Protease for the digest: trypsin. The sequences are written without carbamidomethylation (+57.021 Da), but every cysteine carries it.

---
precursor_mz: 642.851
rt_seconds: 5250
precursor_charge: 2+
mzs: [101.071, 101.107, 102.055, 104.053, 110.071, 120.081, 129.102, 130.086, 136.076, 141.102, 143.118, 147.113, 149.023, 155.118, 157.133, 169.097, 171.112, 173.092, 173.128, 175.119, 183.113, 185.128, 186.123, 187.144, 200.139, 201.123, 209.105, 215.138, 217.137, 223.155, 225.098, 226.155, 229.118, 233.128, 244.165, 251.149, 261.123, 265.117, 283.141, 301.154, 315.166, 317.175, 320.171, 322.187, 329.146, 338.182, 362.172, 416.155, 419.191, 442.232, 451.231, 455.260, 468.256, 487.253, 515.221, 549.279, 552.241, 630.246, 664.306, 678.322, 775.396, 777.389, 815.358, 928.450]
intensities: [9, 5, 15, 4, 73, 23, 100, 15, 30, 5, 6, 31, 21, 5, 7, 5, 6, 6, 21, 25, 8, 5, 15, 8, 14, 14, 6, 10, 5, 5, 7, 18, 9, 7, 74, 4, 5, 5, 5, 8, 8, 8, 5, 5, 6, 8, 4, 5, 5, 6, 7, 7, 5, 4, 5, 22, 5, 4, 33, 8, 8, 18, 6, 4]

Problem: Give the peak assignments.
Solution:
imm(K): 101.107
y1-H2O: 129.102
y1-NH3: 130.086
y1: 147.113
b2-NH3: 169.097
b2: 186.123
y2-H2O: 226.155
y2: 244.165
b3-H2O: 283.141
b3: 301.154
b8: 928.450

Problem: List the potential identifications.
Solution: {"GKDWNVDLIPK": "99%"}

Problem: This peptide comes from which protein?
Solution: Rab GDP dissociation inhibitor (G4VC25), residues 68 to 78.

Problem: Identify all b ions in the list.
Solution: b2, b3 and b8.

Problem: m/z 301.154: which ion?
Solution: m/z 301.154, ion b3, the first 3 residues (GKD), charge 1+.